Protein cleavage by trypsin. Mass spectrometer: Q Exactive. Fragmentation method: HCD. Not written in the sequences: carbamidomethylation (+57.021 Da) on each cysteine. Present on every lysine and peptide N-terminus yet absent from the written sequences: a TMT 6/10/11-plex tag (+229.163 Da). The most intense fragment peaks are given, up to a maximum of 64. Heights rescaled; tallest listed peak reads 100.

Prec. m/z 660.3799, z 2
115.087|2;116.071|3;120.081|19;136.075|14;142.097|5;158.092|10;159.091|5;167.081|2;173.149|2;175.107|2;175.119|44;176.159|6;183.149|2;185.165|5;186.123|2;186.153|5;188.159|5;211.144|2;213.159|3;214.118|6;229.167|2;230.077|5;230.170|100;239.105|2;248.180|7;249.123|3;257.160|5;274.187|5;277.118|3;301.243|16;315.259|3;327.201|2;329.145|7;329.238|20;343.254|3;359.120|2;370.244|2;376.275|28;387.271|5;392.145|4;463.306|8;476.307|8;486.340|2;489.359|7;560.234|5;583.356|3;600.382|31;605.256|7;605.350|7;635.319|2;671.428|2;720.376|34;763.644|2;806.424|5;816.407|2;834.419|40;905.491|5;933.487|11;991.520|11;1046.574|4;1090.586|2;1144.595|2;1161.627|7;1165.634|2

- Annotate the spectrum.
  120.081: Imm-F
158.092: y1-NH3
175.119: y1
185.165: int VL-CO
186.123: int NV-CO
213.159: int VL
214.118: int NV
230.077: int DN
230.170: tag ion
249.123: int FE-CO
257.160: y2-NH3
274.187: y2
277.118: int FE
301.243: a1
327.201: int NVL
329.145: int DNV
329.238: b1
359.120: int EDN
370.244: y3-NH3
387.271: y3
392.145: int FED
476.307: b2
486.340: y4
583.356: y5-NH3
600.382: y5
605.350: b3
720.376: b4
806.424: a5
816.407: b5-H2O
834.419: b5
905.491: a6
933.487: b6
991.520: y8
1046.574: b7

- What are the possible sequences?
  VFEDNVLVR, secure

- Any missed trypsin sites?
  Zero.

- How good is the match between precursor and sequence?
  The theoretical m/z is 660.3797, which gives an error of +0.3 ppm.

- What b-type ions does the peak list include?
  b1, b2, b3, b4, b5, b6 and b7.

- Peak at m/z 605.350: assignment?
  The signal at m/z 605.350 is annotated b3: the first 3 residues (VFE), charge 1+.